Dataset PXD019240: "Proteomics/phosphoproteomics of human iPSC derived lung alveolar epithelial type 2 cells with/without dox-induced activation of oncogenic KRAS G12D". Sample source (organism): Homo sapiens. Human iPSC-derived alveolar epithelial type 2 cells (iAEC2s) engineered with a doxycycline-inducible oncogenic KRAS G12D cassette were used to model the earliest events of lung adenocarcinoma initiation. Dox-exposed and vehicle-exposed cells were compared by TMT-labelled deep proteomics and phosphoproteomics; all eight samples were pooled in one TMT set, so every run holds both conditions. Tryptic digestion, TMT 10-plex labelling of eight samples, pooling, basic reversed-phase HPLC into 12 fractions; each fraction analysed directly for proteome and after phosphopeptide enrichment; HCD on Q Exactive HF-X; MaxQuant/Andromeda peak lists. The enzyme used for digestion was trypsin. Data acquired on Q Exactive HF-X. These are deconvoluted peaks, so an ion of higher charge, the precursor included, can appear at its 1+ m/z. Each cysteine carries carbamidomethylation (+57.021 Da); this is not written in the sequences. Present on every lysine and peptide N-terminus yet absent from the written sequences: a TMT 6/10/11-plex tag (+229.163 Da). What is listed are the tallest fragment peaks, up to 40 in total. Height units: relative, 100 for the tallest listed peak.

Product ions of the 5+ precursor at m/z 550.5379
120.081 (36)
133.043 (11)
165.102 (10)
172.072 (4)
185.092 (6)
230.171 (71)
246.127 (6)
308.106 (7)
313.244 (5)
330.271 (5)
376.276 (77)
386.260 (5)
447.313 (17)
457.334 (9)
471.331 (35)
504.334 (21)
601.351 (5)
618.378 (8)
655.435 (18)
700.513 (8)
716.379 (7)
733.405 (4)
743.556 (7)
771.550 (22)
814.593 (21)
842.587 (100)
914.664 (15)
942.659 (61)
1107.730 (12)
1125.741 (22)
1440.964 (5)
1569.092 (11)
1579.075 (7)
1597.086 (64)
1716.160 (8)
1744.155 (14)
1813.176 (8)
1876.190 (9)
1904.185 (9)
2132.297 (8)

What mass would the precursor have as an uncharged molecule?
2747.653 Da, i.e. (m/z − 1.00728) × 5.

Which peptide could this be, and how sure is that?
IKAAVPSIKFCLDNGAK
P(correct): 99%
Alternative assignments: nothing close

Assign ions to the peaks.
y1 +K at 376.276, y2 +A at 447.313, y3 +G at 504.334, y4 +N at 618.378, y5 +D at 733.405, b2 +IK at 700.513, b3 +A at 771.550, b4 +A at 842.587, b5²⁺ +V at 471.331, b7 +PS at 1125.741, y4-NH3 at 601.351, y5-NH3 at 716.379, b7-H2O at 1107.730, a3 at 743.556, a4 at 814.593, int. NG at 172.072, int. PS at 185.092, int. FC at 308.106, int. PSIK at 655.435, immonium F at 120.081, immonium C(cam) at 133.043, whole tag at 230.171

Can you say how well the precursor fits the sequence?
With a calculated m/z of 550.5381, the error comes to -0.4 ppm.